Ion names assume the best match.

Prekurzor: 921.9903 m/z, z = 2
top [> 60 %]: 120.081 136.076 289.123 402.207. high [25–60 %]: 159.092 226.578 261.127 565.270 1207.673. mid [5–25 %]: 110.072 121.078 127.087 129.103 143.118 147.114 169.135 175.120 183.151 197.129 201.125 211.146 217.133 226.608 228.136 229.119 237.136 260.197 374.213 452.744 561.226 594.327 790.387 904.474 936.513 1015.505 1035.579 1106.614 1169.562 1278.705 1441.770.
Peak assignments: y(1) = 147.11; y(5) = 594.33; y(8) = 936.51; y(9) = 1035.58; y(10) = 1106.61; y(11) = 1207.67; y(12) = 1278.71; y(13) = 1441.77; b(2) = 289.12; b(3) = 402.21; b(4) = 565.27; y(1)-H2O = 129.10; b(7)-H2O = 790.39; a(2) = 261.13; a(3) = 374.21; internal-VQ = 228.14; imm(F) = 120.08; imm(Y) = 136.08
Call: (+27.99)-M(+15.99)IIYATAVQTINSFVK, probability 85%
Modifications: formylation on the N-terminus and oxidation on M1 | Theoretical neutral mass: 1841.9597 Da | Error: +3.4 ppm | Intensity explained: 63% | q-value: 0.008 | From protein: NAD(P)H-quinone oxidoreductase subunit 1, chloroplastic (ndhA, Q37165) | Observed mass: 1841.966 Da | Residues the ladder does not order: M1-I2, Q9-I11, N12-V15

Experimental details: Organism: Arabidopsis thaliana. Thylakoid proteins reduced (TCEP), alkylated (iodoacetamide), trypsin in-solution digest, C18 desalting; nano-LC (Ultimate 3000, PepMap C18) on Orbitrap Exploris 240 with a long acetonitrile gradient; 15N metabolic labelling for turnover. Enzymatic digestion was performed using trypsin. Fragment spectra were generated by HCD and measured on Orbitrap Exploris 240.